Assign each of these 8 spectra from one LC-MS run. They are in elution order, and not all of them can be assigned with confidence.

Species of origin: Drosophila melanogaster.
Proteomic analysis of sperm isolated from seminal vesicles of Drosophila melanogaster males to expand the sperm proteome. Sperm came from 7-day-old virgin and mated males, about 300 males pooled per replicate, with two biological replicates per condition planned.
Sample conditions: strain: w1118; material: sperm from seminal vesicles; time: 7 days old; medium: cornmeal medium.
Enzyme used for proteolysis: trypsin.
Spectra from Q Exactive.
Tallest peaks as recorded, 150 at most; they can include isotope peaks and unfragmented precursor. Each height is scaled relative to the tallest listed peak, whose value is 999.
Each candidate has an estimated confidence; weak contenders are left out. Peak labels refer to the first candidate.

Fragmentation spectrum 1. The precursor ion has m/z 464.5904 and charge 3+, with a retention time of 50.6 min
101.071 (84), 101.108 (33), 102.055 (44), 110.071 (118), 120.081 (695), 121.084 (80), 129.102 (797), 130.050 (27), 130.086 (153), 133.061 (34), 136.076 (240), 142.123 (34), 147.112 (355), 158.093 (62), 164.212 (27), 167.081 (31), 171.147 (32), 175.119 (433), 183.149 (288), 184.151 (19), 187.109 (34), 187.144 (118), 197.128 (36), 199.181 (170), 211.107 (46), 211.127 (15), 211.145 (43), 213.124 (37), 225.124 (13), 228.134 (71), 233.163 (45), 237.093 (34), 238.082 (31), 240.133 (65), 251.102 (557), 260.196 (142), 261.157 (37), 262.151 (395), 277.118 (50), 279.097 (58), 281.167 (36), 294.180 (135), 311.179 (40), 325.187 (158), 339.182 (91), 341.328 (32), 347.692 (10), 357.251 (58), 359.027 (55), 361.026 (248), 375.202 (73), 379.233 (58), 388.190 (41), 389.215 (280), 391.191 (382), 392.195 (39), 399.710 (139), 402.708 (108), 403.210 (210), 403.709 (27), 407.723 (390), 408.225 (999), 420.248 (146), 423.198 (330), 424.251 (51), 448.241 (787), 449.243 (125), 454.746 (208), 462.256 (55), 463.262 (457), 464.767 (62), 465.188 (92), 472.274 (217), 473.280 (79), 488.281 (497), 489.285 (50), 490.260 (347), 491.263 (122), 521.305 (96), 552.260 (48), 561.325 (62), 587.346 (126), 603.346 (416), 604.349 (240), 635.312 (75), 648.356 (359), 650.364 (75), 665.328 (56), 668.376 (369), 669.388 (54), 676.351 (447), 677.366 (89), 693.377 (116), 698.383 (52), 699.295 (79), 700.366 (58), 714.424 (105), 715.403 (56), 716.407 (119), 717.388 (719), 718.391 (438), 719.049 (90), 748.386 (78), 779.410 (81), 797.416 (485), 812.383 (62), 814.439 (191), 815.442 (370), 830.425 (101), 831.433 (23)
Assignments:
175.119  y1
389.215  y3
488.281  y4
587.346  y5
294.180  y5^2
715.403  y6
830.425  y7
311.179  b3
448.241  b4
561.325  b5
281.167  b5^2
676.351  b6
402.708  b7^2
158.093  y1-NH3
698.383  y6-NH3
420.248  a4
648.356  a6
423.198  internal-GHID
101.071  imm(Q)
110.071  imm(H)
403.210  b7^2 isotope
403.709  b7^2 2nd isotope
449.243  b4 isotope
489.285  y4 isotope
716.407  y6 isotope
831.433  y7 isotope
Match: RPGHIDQVVVDR via the M+1 peak (confidence 0.99)
Backbone bonds with an ion: 8 of 11 | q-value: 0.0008

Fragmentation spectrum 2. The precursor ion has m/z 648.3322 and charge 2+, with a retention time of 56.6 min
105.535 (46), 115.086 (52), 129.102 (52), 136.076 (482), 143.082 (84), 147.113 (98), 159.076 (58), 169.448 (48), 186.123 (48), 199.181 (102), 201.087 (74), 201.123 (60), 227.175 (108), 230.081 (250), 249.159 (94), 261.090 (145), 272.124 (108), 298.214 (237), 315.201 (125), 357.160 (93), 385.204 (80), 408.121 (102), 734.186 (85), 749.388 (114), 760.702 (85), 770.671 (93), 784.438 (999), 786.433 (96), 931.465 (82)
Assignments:
147.113  y1
315.201  y3
784.438  y7
931.465  y8
201.123  b2
129.102  y1-H2O
357.160  internal-PVC[+57.0215]
136.076  imm(Y)
Match: LSYM[+15.9949]PVC[+57.0215]LPAK via the M+1 peak (confidence 0.99)
Backbone bonds with an ion: 5 of 10 | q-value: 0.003 | Protein match: GH14048p (anon-WO0140519.212, Q9VE97) | Residues: 216-226 | Taxon: Drosophila melanogaster

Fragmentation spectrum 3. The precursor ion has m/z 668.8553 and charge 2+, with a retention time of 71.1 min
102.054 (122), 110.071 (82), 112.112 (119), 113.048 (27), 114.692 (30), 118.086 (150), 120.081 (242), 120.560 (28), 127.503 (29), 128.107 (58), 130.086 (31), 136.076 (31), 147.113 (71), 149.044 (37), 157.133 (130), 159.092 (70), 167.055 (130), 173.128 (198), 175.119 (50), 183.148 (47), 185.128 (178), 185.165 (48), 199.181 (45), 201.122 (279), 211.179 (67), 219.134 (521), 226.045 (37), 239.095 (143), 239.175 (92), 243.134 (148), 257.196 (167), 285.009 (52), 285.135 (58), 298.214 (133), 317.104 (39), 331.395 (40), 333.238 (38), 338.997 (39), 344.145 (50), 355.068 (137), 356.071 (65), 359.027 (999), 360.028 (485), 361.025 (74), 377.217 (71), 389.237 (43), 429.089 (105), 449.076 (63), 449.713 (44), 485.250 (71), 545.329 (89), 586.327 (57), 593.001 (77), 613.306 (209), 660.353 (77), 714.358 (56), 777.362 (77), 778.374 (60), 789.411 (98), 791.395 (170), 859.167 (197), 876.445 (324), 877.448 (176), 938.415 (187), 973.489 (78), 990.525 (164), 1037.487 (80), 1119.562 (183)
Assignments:
147.113  y1
389.237  y3
545.329  y5
660.353  y6
791.395  y7
938.415  y8
1037.487  y9
185.128  b2
298.214  b3
130.086  y1-NH3
157.133  a2
102.054  imm(E)
Match: ALIVM[+15.9949]MDGVLEK via the M+2 peak (confidence 0.98)
Backbone bonds with an ion: 8 of 11 | Protein match: Cilia- and flagella-associated protein 43 (Dmel\CG17687, Q9VU57) | Residues: 1024-1035 | Taxon: Drosophila melanogaster

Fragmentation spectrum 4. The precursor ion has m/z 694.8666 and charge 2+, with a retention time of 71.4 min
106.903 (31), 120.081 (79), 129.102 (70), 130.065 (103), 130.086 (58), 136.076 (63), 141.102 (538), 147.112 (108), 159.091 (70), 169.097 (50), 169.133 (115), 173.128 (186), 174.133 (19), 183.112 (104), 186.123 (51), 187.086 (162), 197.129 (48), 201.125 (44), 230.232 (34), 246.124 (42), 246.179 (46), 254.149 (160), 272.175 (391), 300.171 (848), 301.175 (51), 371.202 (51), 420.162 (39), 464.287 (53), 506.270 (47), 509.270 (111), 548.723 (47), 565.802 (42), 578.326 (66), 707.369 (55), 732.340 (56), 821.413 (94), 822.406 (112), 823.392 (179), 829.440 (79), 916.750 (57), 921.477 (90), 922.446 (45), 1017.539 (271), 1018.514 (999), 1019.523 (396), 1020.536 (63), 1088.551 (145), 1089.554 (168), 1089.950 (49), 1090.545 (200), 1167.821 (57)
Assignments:
147.112  y1
246.179  y2
464.287  y4
578.326  y5
707.369  y6
822.406  y7
921.477  y8
1018.514  y9
1089.554  y10
300.171  b2
371.202  b3
129.102  y1-H2O
130.086  y1-NH3
272.175  a2
141.102  internal-AP-CO
169.097  internal-AP
169.133  internal-PV-CO
197.129  internal-PV
120.081  imm(F)
159.091  imm(W)
301.175  b2 isotope
1019.523  y9 isotope
Match: LWAPVN[+0.9840]ENFAVK (confidence 0.85); else LWAPVNENFAVK via the M+1 peak (confidence 0.05)
A deamidated peptide is hard to tell from a heavier isotope of the unmodified one.
Backbone bonds with an ion: 9 of 11 | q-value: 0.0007 | Protein match: MIP05510p (CG12973, Q9VP43) | Residues: 505-516 | Taxon: Drosophila melanogaster

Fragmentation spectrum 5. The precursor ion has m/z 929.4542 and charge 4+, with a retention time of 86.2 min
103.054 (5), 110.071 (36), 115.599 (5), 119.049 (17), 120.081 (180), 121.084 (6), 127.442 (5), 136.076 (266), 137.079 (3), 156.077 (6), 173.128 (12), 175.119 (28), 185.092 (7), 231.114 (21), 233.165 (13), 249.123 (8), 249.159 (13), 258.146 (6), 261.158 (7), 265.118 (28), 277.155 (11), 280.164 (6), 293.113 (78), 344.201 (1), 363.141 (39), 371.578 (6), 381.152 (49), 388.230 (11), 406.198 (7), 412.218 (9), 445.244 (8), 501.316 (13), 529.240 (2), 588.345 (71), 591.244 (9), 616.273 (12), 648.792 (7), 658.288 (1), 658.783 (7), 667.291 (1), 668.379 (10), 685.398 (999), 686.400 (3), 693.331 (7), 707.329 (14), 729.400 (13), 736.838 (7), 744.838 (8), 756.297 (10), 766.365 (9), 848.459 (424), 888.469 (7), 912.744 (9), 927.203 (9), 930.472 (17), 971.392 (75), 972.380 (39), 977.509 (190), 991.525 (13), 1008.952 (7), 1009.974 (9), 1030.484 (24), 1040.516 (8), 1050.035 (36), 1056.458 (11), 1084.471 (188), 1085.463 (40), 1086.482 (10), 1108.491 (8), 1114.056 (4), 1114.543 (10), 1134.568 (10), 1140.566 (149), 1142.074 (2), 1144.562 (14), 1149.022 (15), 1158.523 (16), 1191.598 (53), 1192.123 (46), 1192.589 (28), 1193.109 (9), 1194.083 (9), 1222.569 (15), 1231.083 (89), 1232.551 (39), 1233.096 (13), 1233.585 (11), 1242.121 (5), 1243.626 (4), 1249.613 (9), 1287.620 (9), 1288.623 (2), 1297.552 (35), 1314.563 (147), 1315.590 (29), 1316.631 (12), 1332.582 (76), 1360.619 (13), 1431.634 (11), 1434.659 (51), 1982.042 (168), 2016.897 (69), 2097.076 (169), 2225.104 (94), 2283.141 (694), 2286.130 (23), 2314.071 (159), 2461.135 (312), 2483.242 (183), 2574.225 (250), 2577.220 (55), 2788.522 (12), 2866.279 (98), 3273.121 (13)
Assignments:
175.119  y1
388.230  y3
501.316  y4
588.345  y5
685.398  y6
848.459  y7
977.509  y8
1140.566  y9
1982.042  y17
991.525  y17^2
2097.076  y18
2283.141  y20
1142.074  y20^2
1191.598  y21^2
2483.242  y22
1242.121  y22^2
381.152  b3
756.297  b6
971.392  b8
1084.471  b9
616.273  b10^2
1332.582  b11
1431.634  b12
744.838  b13^2
2016.897  b18
1008.952  b18^2
2314.071  b21
2461.135  b22
1231.083  b22^2
2574.225  b23
1287.620  b23^2
668.379  y6-NH3
1040.516  y18-NH3^2
363.141  b3-H2O
1314.563  b11-H2O
658.288  b11-NH3^2
707.329  b12-H2O^2
1149.022  b21-NH3^2
1222.569  b22-NH3^2
1360.619  b24-NH3^2
185.092  internal-PS
231.114  internal-FT-H2O
233.165  internal-LF-CO
249.123  internal-FT
249.159  internal-IY-CO
258.146  internal-TVG
261.158  internal-LF
265.118  internal-YT
277.155  internal-IY
293.113  internal-YE
406.198  internal-IYE
412.218  internal-PSLN
445.244  internal-PTVF
591.244  internal-PDYTN
110.071  imm(H)
120.081  imm(F)
136.076  imm(Y)
121.084  imm(F) isotope
137.079  imm(Y) isotope
686.400  y6 isotope
Match: NEHPDYTNLFTVGEN[+0.9840]GARPTVFIYEYPSLNVR via the M+1 peak (confidence 0.90)
Backbone bonds with an ion: 21 of 31 | Protein match: AT05261p (CG31652, Q58CJ1) | Residues: 88-119 | Taxon: Drosophila melanogaster

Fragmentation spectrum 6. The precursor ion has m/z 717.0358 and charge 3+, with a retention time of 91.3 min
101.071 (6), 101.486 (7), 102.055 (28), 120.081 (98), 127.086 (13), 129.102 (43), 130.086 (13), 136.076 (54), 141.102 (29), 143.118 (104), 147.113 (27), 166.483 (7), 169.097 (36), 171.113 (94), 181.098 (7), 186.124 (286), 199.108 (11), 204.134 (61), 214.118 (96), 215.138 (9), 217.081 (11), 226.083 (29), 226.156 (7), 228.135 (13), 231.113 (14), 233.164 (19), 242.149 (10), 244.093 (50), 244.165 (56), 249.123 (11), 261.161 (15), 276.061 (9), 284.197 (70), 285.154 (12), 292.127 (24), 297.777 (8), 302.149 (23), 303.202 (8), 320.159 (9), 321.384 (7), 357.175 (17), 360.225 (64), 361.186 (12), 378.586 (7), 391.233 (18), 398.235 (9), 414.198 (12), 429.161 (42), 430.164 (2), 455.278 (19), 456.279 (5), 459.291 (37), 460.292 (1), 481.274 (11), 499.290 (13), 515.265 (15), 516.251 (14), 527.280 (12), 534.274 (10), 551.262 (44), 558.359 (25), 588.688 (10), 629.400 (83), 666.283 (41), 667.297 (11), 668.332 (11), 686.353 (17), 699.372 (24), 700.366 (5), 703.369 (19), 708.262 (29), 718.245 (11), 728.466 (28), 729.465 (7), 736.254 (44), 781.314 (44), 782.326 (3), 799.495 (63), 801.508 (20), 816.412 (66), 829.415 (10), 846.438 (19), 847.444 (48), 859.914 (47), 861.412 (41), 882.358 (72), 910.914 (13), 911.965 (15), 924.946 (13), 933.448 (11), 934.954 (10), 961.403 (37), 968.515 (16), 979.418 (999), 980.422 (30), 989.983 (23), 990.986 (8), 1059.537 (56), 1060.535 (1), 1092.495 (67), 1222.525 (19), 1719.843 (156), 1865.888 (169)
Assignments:
147.113  y1
204.134  y2
303.202  y3
360.225  y4
459.291  y5
558.359  y6
629.400  y7
728.466  y8
799.495  y9
816.412  y16^2
859.914  y17^2
1865.888  y18
933.448  y18^2
989.983  y19^2
171.113  b2
284.197  b3
1222.525  b11
129.102  y1-H2O
130.086  y1-NH3
186.124  y2-H2O
924.946  y18-NH3^2
143.118  a2
214.118  internal-GVG
242.149  internal-AVA
292.127  internal-FSG
101.071  imm(Q)
102.055  imm(E)
120.081  imm(F)
136.076  imm(Y)
460.292  y5 isotope
729.465  y8 isotope
Match: GLLFSGFEGEYQAVAVVGVGK plus a sodium ion in place of a proton (+21.982 Da), site not determined (confidence 0.90)
Protein match: Cytosol aminopeptidase (loopin-1, Q7K2S9) | Residues: 89-109 | Taxon: Drosophila melanogaster

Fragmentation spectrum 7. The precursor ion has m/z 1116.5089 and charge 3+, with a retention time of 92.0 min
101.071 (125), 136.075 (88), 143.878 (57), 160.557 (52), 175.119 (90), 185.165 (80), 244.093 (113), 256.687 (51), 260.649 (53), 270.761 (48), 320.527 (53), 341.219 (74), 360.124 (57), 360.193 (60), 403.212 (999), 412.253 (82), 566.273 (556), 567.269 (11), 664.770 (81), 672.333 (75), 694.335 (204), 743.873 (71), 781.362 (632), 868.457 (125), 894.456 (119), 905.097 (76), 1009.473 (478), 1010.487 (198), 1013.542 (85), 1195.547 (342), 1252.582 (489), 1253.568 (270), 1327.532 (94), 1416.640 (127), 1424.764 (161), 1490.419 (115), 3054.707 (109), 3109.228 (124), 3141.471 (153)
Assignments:
175.119  y1
403.212  y3
566.273  y4
694.335  y5
781.362  y6
894.456  y7
1009.473  y8
1195.547  y9
1252.582  y10
341.219  b3
412.253  b4
672.333  b6
868.457  b8-H2O
185.165  a2
244.093  internal-DQ
101.071  imm(Q)
136.075  imm(Y)
Match: LVQAMETIDQIN[+0.9840]EEETSYGWDLSQYPMR (confidence 0.40); else LVQAMETIDQINEEETSYGWDLSQYPMR via the M+1 peak (confidence 0.40); else LVQAMETIDQ[+0.9840]INEEETSYGWDLSQYPMR (confidence 0.10)
A deamidated peptide is hard to tell from a heavier isotope of the unmodified one.
Protein match: Dynein axonemal heavy chain 7 (Dhc36C, A0A6H2EJG3) | Residues: 718-745 | Taxon: Drosophila melanogaster

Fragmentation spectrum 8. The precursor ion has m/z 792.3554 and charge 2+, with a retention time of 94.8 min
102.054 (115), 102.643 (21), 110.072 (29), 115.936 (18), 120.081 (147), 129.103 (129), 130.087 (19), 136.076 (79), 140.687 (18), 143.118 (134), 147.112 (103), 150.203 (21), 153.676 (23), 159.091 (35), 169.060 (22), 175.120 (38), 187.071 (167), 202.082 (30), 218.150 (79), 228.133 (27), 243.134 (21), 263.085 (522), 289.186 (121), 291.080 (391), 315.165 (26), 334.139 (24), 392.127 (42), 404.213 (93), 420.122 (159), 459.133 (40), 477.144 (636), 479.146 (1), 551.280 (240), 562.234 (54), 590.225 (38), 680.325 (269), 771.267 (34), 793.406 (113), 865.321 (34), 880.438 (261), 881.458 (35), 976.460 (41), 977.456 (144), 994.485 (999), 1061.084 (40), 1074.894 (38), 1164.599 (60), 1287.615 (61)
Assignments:
147.112  y1
218.150  y2
289.186  y3
404.213  y4
551.280  y5
680.325  y6
880.438  y8
994.485  y9
1164.599  y11
291.080  b2
420.122  b3
477.144  b4
590.225  b5
129.103  y1-H2O
130.087  y1-NH3
976.460  y9-H2O
977.456  y9-NH3
459.133  b4-H2O
263.085  a2
392.127  a3
562.234  a5
169.060  internal-EG-H2O
187.071  internal-EG
202.082  internal-NS
228.133  internal-IN
243.134  internal-LE
315.165  internal-INS
334.139  internal-FEG
102.054  imm(E)
120.081  imm(F)
Match: C[+39.9949]FEGINSLEFDAAK (confidence 0.75)